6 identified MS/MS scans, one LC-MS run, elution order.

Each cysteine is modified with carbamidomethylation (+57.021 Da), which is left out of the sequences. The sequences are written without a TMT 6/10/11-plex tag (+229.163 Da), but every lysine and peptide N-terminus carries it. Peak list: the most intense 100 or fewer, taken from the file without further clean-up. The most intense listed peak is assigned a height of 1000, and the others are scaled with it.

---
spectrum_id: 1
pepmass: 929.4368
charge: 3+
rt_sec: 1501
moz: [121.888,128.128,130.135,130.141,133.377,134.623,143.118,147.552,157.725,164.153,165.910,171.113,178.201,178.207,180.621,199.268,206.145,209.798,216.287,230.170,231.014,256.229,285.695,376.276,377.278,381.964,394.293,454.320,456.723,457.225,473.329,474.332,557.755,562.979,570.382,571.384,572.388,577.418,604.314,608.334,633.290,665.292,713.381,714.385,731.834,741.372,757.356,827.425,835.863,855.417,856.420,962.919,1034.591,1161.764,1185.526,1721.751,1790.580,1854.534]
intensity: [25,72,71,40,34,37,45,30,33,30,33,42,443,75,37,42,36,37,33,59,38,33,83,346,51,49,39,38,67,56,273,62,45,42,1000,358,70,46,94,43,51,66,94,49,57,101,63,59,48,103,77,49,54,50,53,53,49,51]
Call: TGSEHNGPM[Oxidation]DGQSGSETSPDPPK (90%)
PTMs: oxidation on M9
Share of listed intensity explained: 61%
Stretches of unproven order: T1-E4, P8-D20
Peak assignments: 376.276 [y1], 473.329 [y2], 570.382 [y3], 285.695 [y3(2+)], 604.314 [b4], 741.372 [b5], 855.417 [b6], 456.723 [b7(2+)], 713.381 [a5], 827.425 [a6], 230.170 [cleaved tag], 128.128 [tag reporter], 130.135 [tag reporter], 130.141 [tag reporter], 377.278 [y1 iso1], 457.225 [b7(2+) iso1], 474.332 [y2 iso1], 571.384 [y3 iso1], 572.388 [y3 iso2], 714.385 [a5 iso1], 856.420 [b6 iso1]

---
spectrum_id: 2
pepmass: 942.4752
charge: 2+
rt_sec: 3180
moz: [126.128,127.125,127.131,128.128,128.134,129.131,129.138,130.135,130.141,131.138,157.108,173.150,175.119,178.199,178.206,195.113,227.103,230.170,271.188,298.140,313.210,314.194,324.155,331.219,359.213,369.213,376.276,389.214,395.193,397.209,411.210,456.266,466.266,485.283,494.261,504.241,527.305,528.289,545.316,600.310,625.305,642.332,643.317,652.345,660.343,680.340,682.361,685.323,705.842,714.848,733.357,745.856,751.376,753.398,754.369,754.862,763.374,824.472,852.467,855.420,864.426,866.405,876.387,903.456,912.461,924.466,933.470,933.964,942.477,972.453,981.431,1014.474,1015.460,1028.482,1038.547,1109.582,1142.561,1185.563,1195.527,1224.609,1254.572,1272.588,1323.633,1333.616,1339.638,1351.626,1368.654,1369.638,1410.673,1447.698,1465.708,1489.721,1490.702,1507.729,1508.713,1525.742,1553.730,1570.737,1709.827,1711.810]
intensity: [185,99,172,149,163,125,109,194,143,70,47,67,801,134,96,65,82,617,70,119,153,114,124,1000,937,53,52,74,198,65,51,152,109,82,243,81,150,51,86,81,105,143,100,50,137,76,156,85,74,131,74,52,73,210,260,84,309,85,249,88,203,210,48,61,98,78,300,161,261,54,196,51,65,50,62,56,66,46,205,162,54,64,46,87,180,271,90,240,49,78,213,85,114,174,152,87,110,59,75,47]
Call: EPPEAVWADDVDRR (99%)
PTMs: only the fixed ones
Share of listed intensity explained: 70%
Stretches of unproven order: P3-E4, V11-D12
Peak assignments: 175.119 [y1], 331.219 [y2], 545.316 [y4], 660.343 [y5], 714.848 [y12(2+)], 1525.742 [y13], 763.374 [y13(2+)], 359.213 [b1], 456.266 [b2], 682.361 [b4], 753.398 [b5], 852.467 [b6], 1038.547 [b7], 1109.582 [b8], 1224.609 [b9], 1339.638 [b10], 1553.730 [b12], 1709.827 [b13], 855.420 [b13(2+)], 157.108 [y1-H2O], 313.210 [y2-H2O], 314.194 [y2-NH3], 527.305 [y4-H2O], 528.289 [y4-NH3], 642.332 [y5-H2O], 643.317 [y5-NH3], 1014.474 [y8-H2O], 1015.460 [y8-NH3], 1185.563 [y10-NH3], 1410.673 [y12-H2O], 705.842 [y12-H2O(2+)], 1507.729 [y13-H2O], 1508.713 [y13-NH3], 754.369 [y13-H2O(2+)], 824.472 [a6], 933.470 [precursor-H2O(2+)], 942.477 [precursor(2+)], 195.113 [int. PP], 227.103 [int. PE], 298.140 [int. PEA], 324.155 [int. PPE], 395.193 [int. PPEA], 397.209 [int. PEAV], 494.261 [int. PPEAV], 680.340 [int. PPEAVW], 230.170 [cleaved tag], 126.128 [tag reporter], 127.125 [tag reporter], 127.131 [tag reporter], 128.128 [tag reporter], 128.134 [tag reporter], 129.131 [tag reporter], 129.138 [tag reporter], 130.135 [tag reporter], 130.141 [tag reporter], 131.138 [tag reporter]

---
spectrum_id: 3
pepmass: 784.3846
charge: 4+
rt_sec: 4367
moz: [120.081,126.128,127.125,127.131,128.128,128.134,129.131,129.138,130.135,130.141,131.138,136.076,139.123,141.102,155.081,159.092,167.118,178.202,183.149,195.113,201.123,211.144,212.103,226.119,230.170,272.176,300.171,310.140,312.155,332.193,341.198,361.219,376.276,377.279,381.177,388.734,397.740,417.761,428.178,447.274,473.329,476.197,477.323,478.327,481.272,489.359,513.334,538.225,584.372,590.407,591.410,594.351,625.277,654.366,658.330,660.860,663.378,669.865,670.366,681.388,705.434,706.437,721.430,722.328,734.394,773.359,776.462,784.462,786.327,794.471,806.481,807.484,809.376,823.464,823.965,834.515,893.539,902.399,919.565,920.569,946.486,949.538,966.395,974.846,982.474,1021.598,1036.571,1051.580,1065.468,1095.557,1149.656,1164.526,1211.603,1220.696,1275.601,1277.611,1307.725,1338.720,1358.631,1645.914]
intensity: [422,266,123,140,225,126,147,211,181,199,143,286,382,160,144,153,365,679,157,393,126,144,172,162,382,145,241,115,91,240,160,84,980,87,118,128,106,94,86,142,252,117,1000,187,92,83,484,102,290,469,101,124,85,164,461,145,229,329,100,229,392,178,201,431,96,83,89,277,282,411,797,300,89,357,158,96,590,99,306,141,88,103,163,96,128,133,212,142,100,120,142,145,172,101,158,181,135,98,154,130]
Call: HGGLSLVQTTDFFYPLVEDPYM[Oxidation]M[Oxidation]GR (90%)
PTMs: oxidation on M22 and oxidation on M23
Share of listed intensity explained: 34%
Stretches of unproven order: H1-G3, T9-D11, F12-D19, P20-R25
Peak assignments: 786.327 [y6], 481.272 [b3], 594.351 [b4], 681.388 [b5], 341.198 [b5(2+)], 794.471 [b6], 397.740 [b6(2+)], 893.539 [b7], 447.274 [b7(2+)], 1021.598 [b8], 1338.720 [b11], 669.865 [b11(2+)], 625.277 [y5-CH4SO], 722.328 [y6-CH4SO], 966.395 [y8-CH4SO], 1065.468 [y9-CH4SO], 1275.601 [y11-CH4SO], 663.378 [b5-H2O], 332.193 [b5-H2O(2+)], 776.462 [b6-H2O], 388.734 [b6-H2O(2+)], 660.860 [b11-H2O(2+)], 734.394 [b12-H2O(2+)], 120.081 [imm. F], 136.076 [imm. Y], 230.170 [cleaved tag], 126.128 [tag reporter], 127.125 [tag reporter], 127.131 [tag reporter], 128.128 [tag reporter], 128.134 [tag reporter], 129.131 [tag reporter], 129.138 [tag reporter], 130.135 [tag reporter], 130.141 [tag reporter], 131.138 [tag reporter], 670.366 [b11(2+) iso1]

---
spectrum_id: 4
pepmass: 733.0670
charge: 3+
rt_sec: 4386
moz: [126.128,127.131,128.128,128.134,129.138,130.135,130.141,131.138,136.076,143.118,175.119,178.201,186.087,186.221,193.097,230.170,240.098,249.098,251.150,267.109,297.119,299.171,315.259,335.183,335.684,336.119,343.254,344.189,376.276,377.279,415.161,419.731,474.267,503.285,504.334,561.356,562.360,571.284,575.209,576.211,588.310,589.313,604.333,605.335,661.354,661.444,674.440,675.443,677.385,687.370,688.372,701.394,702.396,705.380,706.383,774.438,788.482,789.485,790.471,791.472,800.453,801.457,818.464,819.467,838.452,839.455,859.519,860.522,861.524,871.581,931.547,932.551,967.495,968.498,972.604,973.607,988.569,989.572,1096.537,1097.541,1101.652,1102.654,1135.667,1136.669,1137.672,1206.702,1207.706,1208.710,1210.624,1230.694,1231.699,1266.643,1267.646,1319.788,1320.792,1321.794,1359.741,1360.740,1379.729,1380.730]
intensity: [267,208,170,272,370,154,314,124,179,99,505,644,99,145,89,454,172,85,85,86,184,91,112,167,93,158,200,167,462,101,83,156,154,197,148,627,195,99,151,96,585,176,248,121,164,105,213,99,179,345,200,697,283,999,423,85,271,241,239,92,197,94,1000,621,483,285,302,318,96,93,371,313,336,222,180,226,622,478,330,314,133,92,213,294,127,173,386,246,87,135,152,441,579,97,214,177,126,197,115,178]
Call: ICTTLIGLEEHLNALDR (99%)
PTMs: only the fixed ones
Share of listed intensity explained: 66%
Stretches of unproven order: A14-D16
Peak assignments: 175.119 [y1], 474.267 [y4], 588.310 [y5], 701.394 [y6], 838.452 [y7], 419.731 [y7(2+)], 967.495 [y8], 1096.537 [y9], 1266.643 [y11], 1379.729 [y12], 343.254 [b1], 503.285 [b2], 604.333 [b3], 705.380 [b4], 818.464 [b5], 931.547 [b6], 988.569 [b7], 1101.652 [b8], 1230.694 [b9], 1359.741 [b10], 571.284 [y5-NH3], 687.370 [b4-H2O], 800.453 [b5-H2O], 315.259 [a1], 677.385 [a4], 790.471 [a5], 186.087 [int. NA], 249.098 [int. EH-H2O], 251.150 [int. HL], 267.109 [int. EH], 299.171 [int. LNA], 230.170 [cleaved tag], 126.128 [tag reporter], 127.131 [tag reporter], 128.128 [tag reporter], 128.134 [tag reporter], 129.138 [tag reporter], 130.135 [tag reporter], 130.141 [tag reporter], 131.138 [tag reporter], 589.313 [y5 iso1], 605.335 [b3 iso1], 688.372 [b4-H2O iso1], 702.396 [y6 iso1], 706.383 [b4 iso1], 791.472 [a5 iso1], 801.457 [b5-H2O iso1], 819.467 [b5 iso1], 839.455 [y7 iso1], 932.551 [b6 iso1], 968.498 [y8 iso1], 989.572 [b7 iso1], 1097.541 [y9 iso1], 1102.654 [b8 iso1], 1231.699 [b9 iso1], 1267.646 [y11 iso1], 1360.740 [b10 iso1], 1380.730 [y12 iso1]

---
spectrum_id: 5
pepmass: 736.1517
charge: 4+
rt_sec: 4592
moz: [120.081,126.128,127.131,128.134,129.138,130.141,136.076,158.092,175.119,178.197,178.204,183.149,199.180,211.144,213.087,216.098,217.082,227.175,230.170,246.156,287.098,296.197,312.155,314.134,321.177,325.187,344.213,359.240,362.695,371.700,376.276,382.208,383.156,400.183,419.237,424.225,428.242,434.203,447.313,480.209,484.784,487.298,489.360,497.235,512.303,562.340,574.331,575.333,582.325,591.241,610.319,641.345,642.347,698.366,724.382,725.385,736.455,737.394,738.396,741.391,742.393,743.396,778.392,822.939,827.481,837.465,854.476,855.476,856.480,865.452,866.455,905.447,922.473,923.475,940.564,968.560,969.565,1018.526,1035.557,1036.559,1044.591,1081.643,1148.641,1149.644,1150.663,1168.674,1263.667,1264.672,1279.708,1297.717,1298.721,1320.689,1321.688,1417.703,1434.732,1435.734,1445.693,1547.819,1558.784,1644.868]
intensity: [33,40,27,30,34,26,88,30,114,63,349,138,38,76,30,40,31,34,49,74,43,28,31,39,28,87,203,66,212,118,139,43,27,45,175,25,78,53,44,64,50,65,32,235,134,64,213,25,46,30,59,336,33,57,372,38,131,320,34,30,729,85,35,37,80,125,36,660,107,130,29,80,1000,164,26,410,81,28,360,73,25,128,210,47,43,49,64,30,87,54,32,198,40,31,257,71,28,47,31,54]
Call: NPAETLLLSEPLNGDLLGQYSQLAR (99%)
PTMs: only the fixed ones
Share of listed intensity explained: 78%
Stretches of unproven order: P2-A3, Q19-Y20
Peak assignments: 175.119 [y1], 246.156 [y2], 359.240 [y3], 487.298 [y4], 574.331 [y5], 865.452 [y7], 922.473 [y8], 1035.557 [y9], 1148.641 [y10], 1263.667 [y11], 1320.689 [y12], 1434.732 [y13], 1547.819 [y14], 1644.868 [y15], 822.939 [y15(2+)], 344.213 [b1], 512.303 [b3], 641.345 [b4], 742.393 [b5], 855.476 [b6], 968.560 [b7], 1081.643 [b8], 1168.674 [b9], 1297.717 [b10], 158.092 [y1-NH3], 424.225 [y7-H2O(2+)], 905.447 [y8-NH3], 1018.526 [y9-NH3], 1417.703 [y13-NH3], 724.382 [b5-H2O], 837.465 [b6-H2O], 1150.663 [b9-H2O], 1279.708 [b10-H2O], 827.481 [a6], 940.564 [a7], 183.149 [int. PL-CO], 199.180 [int. LL-CO], 211.144 [int. PL], 216.098 [int. SQ], 217.082 [int. SE], 227.175 [int. LL], 287.098 [int. NGD], 314.134 [int. SEP], 325.187 [int. PLN], 382.208 [int. PLNG], 400.183 [int. LNGD], 497.235 [int. PLNGD], 610.319 [int. PLNGDL], 136.076 [imm. Y], 230.170 [cleaved tag], 126.128 [tag reporter], 127.131 [tag reporter], 128.134 [tag reporter], 129.138 [tag reporter], 130.141 [tag reporter], 575.333 [y5 iso1], 642.347 [b4 iso1], 725.385 [b5-H2O iso1], 743.396 [b5 iso1], 856.480 [b6 iso1], 866.455 [y7 iso1], 923.475 [y8 iso1], 969.565 [b7 iso1], 1036.559 [y9 iso1], 1149.644 [y10 iso1], 1264.672 [y11 iso1], 1298.721 [b10 iso1], 1321.688 [y12 iso1], 1435.734 [y13 iso1]

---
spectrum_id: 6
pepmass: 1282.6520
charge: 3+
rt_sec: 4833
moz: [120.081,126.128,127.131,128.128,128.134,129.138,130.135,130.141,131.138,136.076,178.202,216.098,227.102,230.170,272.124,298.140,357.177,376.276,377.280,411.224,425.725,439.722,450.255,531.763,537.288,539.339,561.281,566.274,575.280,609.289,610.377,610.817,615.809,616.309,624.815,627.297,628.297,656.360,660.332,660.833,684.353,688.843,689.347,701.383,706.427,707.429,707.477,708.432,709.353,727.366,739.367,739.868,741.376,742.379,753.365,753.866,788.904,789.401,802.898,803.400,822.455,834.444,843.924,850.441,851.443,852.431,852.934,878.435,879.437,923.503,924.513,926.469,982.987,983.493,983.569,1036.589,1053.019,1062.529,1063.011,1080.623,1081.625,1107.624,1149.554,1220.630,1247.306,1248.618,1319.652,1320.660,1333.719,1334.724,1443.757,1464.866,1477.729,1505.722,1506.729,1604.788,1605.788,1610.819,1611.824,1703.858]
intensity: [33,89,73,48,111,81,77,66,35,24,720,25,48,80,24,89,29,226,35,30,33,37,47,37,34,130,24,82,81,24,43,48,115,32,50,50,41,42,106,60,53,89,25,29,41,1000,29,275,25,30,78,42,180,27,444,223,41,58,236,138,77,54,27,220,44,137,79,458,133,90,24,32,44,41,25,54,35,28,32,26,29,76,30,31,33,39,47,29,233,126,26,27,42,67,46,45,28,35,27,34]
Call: GYSFGHPSSVAGEVVFNTGLGGYPEALTDPAYK (99%)
PTMs: only the fixed ones
Share of listed intensity explained: 83%
Stretches of unproven order: G1-Y2, P7-S8, F16-N17, T18-L20, G21-Y23, P24-E25
Peak assignments: 376.276 [y1], 539.339 [y2], 610.377 [y3], 707.429 [y4], 822.455 [y5], 923.503 [y6], 1036.589 [y7], 1107.624 [y8], 1333.719 [y10], 1610.819 [y13], 450.255 [b2], 537.288 [b3], 684.353 [b4], 741.376 [b5], 878.435 [b6], 439.722 [b6(2+)], 1062.529 [b8], 531.763 [b8(2+)], 1149.554 [b9], 575.280 [b9(2+)], 1248.618 [b10], 624.815 [b10(2+)], 1319.652 [b11], 660.332 [b11(2+)], 688.843 [b12(2+)], 1505.722 [b13], 753.365 [b13(2+)], 1604.788 [b14], 802.898 [b14(2+)], 1703.858 [b15], 852.431 [b15(2+)], 982.987 [b17(2+)], 566.274 [b9-H2O(2+)], 615.809 [b10-H2O(2+)], 1053.019 [b19-H2O(2+)], 656.360 [a4], 850.441 [a6], 1220.630 [a10], 1477.729 [a13], 216.098 [int. NT], 227.102 [int. PE], 272.124 [int. PSS], 298.140 [int. PEA], 357.177 [int. VAGE], 411.224 [int. PEAL], 627.297 [int. PEALTD], 120.081 [imm. F], 136.076 [imm. Y], 230.170 [cleaved tag], 126.128 [tag reporter], 127.131 [tag reporter], 128.128 [tag reporter], 128.134 [tag reporter], 129.138 [tag reporter], 130.135 [tag reporter], 130.141 [tag reporter], 131.138 [tag reporter], 377.280 [y1 iso1], 616.309 [b10-H2O(2+) iso1], 628.297 [int. PEALTD iso1], 660.833 [b11(2+) iso1], 689.347 [b12(2+) iso1], 708.432 [y4 iso1], 742.379 [b5 iso1], 753.866 [b13(2+) iso1], 803.400 [b14(2+) iso1], 851.443 [a6 iso1], 852.934 [b15(2+) iso1], 879.437 [b6 iso1], 924.513 [y6 iso1], 983.493 [b17(2+) iso1], 1320.660 [b11 iso1], 1334.724 [y10 iso1], 1506.729 [b13 iso1], 1605.788 [b14 iso1], 1611.824 [y13 iso1]

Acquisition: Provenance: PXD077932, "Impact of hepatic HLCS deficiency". The sample material stems from Mus musculus. Recorded for this sample: run type: fraction series; material: liver; genotype: Hlcs floxed; time: 24 h fasted; tmt mix: eGFP-injected control and iCre-injected Hlcs liver knockout; fraction: 7. Enzymatic digestion was performed using trypsin. The spectra come from Orbitrap Fusion Lumos, and fragmentation was by HCD.